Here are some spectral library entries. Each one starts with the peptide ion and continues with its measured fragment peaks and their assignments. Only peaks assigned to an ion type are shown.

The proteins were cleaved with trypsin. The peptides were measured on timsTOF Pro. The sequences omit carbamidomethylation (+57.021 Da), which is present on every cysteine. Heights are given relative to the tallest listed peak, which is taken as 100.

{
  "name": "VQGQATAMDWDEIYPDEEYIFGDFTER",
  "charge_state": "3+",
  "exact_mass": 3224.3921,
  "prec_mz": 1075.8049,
  "msms": [[213.0875,3,"internal PD"],[342.1292,19,"internal PDE"],[405.2077,3,"y3"],[413.2201,14,"b4"],[505.1908,5,"internal YPDE"],[552.2805,3,"y4"],[567.2924,6,"b6-H2O"],[574.2745,3,"y9++"],[634.2318,26,"internal PDEEY"],[656.3399,9,"b7"],[667.3077,3,"y5"],[747.3166,16,"internal PDEEYI"],[769.3695,3,"b8-H2O"],[770.3586,3,"b8-NH3"],[787.3762,12,"b8"],[871.3973,66,"y7"],[884.3937,5,"b9-H2O"],[902.4083,21,"b9"],[984.4763,19,"y8"],[1060.4717,4,"y17-H2O++"],[1069.4553,5,"y17++"],[1147.5461,11,"y9"],[1315.5344,3,"b12-NH3"],[1321.0757,4,"y21++"],[1332.5509,19,"b12"],[1405.6119,3,"y11"],[1427.6307,4,"b13-H2O"],[1445.6321,46,"b13"],[1491.1561,3,"y25-NH3++"],[1608.7026,14,"b14"],[1617.7064,100,"y13"],[1780.7716,68,"y14"]]
}
Confidence: secure, 99%